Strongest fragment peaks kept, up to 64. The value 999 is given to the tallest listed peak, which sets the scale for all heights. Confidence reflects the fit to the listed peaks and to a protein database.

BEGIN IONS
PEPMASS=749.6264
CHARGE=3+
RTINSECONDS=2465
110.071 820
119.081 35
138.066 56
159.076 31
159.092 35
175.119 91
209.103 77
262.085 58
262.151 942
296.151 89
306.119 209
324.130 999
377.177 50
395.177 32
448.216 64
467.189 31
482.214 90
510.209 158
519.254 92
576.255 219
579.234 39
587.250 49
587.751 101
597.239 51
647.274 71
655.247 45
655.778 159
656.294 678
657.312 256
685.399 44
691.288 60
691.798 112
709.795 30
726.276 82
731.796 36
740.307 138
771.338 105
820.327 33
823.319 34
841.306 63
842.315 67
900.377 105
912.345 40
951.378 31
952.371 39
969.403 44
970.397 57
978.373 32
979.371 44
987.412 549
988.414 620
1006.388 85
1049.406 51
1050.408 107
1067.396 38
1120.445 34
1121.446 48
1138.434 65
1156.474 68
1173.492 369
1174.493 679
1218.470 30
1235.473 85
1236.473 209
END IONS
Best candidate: SPEAHDGTC(cam)SAQGEEDPSC(cam)GR
Confidence: 90%
Other contenders: none close
Modified residues: carbamidomethylation on C9 and carbamidomethylation on C19
Protein: Thioredoxin domain-containing protein 15 (Txndc15, Q6P6J9)
Protein's organism: Mus musculus
What each peak is:
immonium H: 110.071
y5: 576.255
y1: 175.119
y9: 1006.388
y6: 691.288
y7: 820.327
Likely also present: DAHWSEDHAADSR [z=2] - y2 262.151, b3 324.130, y3 377.177, y4 448.216, b4 510.209, y5 519.254, b5 597.239, y7 771.338, b7 841.306, y8 900.377, b8 978.373, y9 987.412, b9 1049.406, b10 1120.445, y10 1173.492, b11 1235.473

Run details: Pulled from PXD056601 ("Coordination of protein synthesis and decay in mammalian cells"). The sample derives from Mus musculus. The proteins underwent trypsin digestion. Data were collected with HCD fragmentation on Orbitrap Exploris 480.